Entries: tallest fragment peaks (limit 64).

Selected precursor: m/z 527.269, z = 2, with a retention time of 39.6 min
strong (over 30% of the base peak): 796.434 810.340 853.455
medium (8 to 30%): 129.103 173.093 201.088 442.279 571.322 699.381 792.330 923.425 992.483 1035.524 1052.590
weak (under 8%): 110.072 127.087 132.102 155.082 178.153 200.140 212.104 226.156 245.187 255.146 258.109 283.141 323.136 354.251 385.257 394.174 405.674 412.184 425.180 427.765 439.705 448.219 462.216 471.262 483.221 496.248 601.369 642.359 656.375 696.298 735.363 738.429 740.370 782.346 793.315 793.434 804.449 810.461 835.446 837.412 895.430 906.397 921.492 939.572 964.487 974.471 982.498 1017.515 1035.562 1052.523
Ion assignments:
- y9, 853.455
- y8, 796.434
- y7, 699.381
- y5, 571.322
- y4, 442.279
- a2, 173.093
- b2, 201.088
- y6, 642.359
- y9-18, 835.446
- y1, 132.102
- internal GP, 155.082
- y10, 982.498
- b3, 258.109
- b5-18, 394.174
- b5, 412.184
- internal GPGA, 283.141
- internal GP-28, 127.087
- y10-18, 964.487
- y3, 385.257
- b6, 483.221
- internal GPG, 212.104
ID: AEGPGAEGPRL (prob. 0.99)
PTMs: none; Monoisotopic mass: 1052.5251 Da; Share of listed intensity explained: 59%; Bond coverage: 9 of 10; Protein: Transcription intermediary factor 1-beta (TRIM28, Q13263); Protein positions: 582-592; Observed mass: 1052.523 Da

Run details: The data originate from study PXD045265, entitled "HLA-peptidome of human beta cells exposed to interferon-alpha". Organism(s): Homo sapiens. Sample conditions: strain: ECN90 beta-cell line; material: pancreatic beta cells; treatment: interferon-alpha; fraction: odd HPLC fractions pool. The experiment did not involve protease digestion of the sample. The mass spectrometer used for acquisition was Q Exactive HF.